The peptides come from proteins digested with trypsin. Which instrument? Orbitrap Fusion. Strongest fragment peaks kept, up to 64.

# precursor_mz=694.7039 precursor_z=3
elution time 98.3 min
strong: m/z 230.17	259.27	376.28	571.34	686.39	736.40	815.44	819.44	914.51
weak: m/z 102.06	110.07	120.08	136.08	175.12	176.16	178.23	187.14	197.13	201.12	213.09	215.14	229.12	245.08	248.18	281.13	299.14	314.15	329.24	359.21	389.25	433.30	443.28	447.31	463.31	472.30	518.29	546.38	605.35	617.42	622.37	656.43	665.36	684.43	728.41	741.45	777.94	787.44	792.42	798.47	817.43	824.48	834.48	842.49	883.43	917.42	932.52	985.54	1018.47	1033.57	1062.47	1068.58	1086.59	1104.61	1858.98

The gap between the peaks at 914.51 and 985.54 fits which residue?
It works out to 71.03, which fits alanine (A) (residue mass 71.04).

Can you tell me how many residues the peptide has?
Peptide length = 16 residues.

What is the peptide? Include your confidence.
[TMT6plex]-ELVDEVATLM[Oxidation]AFEITR - 0.99

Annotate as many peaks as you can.
815.44 b5 | 686.39 b4 | 819.44 y7-CH4SO | 230.17 tag ion | 736.40 y6 | 914.51 b6 | 120.08 Imm-F | 1033.57 y9-CH4SO | 932.52 y8-CH4SO | 1068.58 b8-H2O | 665.36 y5 | 472.30 b2 | 985.54 b7 | 1104.61 y10-CH4SO | 175.12 y1 | 787.44 a5 | 1086.59 b8 | 883.43 y7 | 359.21 b1 | 102.06 Imm-E | 389.25 y3 | 518.29 y4

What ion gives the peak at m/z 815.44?
It is b5 at m/z 815.44: the first 5 residues (ELVDE), charge 1+.

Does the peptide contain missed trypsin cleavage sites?
Missed cleavages: none.

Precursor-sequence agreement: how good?
The calculated m/z is 694.7045, so the error is -0.9 ppm.